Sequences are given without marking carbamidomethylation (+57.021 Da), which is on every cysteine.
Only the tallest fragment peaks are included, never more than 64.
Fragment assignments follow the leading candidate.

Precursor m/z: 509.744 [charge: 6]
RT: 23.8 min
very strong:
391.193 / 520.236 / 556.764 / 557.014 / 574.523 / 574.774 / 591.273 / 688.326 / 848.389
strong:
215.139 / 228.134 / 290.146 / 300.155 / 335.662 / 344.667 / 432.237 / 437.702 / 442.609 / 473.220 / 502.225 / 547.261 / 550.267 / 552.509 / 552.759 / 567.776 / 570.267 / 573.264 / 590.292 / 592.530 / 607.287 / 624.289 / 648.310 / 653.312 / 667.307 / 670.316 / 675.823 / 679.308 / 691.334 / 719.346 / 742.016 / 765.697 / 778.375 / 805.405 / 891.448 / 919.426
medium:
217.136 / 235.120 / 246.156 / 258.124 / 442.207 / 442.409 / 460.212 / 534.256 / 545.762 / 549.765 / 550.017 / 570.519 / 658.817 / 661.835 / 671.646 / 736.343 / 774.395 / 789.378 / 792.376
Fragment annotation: 290.146 = y2, 391.193 = y3, 520.236 = y4, 591.273 = y5, 688.326 = y6, 344.667 = y6(2+), 549.765 = y11(2+), 778.375 = y22(3+), 258.124 = b2, 624.289 = b6, 792.376 = b8, 891.448 = b9, 675.823 = b13(2+), 671.646 = b19(3+), 742.016 = b21(3+), 765.697 = b22(3+), 789.378 = b23(3+), 502.225 = y4-18, 573.264 = y5-18, 670.316 = y6-18, 335.662 = y6-18(2+), 667.307 = b13-17(2+), 235.120 = int(HP)
Rank 1: WATHGAPAVHNAHPHFSHGPNAAPAETDR [near certain]
Monoisotopic mass: 3052.4189 Da
Bonds covered: 15 of 28
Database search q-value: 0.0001
From protein: Glutamine--fructose-6-phosphate aminotransferase [isomerizing] (glmS, Q1DF02)
Location: 81-109
Neutral mass: 3052.420 Da

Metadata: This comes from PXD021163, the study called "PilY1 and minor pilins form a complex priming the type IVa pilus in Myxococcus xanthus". Source organism: Myxococcus xanthus DK 1622. The sample: strain: DK1622 derivative. The protease here was trypsin. Tandem mass spectra were obtained on Q Exactive.